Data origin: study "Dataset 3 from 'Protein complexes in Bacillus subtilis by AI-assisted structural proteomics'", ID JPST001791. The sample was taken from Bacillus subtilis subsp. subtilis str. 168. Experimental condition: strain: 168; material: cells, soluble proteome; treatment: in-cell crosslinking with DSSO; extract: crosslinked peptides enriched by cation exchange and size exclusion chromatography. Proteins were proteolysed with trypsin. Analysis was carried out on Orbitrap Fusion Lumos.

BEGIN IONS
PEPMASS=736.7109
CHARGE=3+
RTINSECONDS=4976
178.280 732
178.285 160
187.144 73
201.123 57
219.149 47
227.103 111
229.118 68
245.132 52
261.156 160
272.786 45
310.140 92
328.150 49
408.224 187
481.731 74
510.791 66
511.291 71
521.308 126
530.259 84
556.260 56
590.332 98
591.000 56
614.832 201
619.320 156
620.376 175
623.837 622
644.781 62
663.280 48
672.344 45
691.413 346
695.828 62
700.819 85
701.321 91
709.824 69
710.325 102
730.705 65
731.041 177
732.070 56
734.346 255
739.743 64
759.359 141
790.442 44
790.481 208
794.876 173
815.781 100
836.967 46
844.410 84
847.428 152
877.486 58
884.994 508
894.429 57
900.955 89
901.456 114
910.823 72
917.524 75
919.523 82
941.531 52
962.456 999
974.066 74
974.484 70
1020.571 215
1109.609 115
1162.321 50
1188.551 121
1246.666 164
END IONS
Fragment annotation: [(201.123, "ID-CO internal"), (227.103, "PE internal"), (229.118, "ID internal"), (261.156, "y(3)"), (310.140, "PET-H2O internal"), (328.150, "PET internal"), (408.224, "y(4)"), (481.731, "b(8)++"), (510.791, "y(10)++"), (511.291, "y(10)++ isotope"), (521.308, "y(5)"), (530.259, "b(9)++"), (556.260, "PETEV internal"), (614.832, "y(12)-H2O++"), (619.320, "b(5)"), (620.376, "y(6)"), (623.837, "y(12)++"), (672.344, "y(13)-H2O++"), (691.413, "y(7)"), (700.819, "b(12)-H2O++"), (701.321, "b(12)-H2O++ isotope"), (709.824, "b(12)++"), (710.325, "b(12)++ isotope"), (730.705, "p-H2O+++"), (731.041, "p-NH3+++"), (734.346, "b(6)"), (759.359, "b(13)++"), (790.481, "y(8)"), (794.876, "b(14)++"), (844.410, "b(15)++"), (847.428, "b(7)"), (900.955, "b(16)++"), (901.456, "b(16)++ isotope"), (919.523, "y(9)"), (962.456, "b(8)"), (974.484, "b(17)++"), (1020.571, "y(10)"), (1188.551, "b(10)"), (1246.666, "y(12)")]
Possible identities:
1) REYGIDLDPETEVAVLFGGK (near certain)
Modifications: none
Elemental formula: C99H154N24O33
Calculated monoisotopic mass: 2207.1110 Da
Cleavages seen: 13 of 19
Source protein: L-glutamine--4-(methylsulfanyl)-2-oxobutanoate aminotransferase (mtnE, O31665)
Position in protein: 85-104
Species: Bacillus subtilis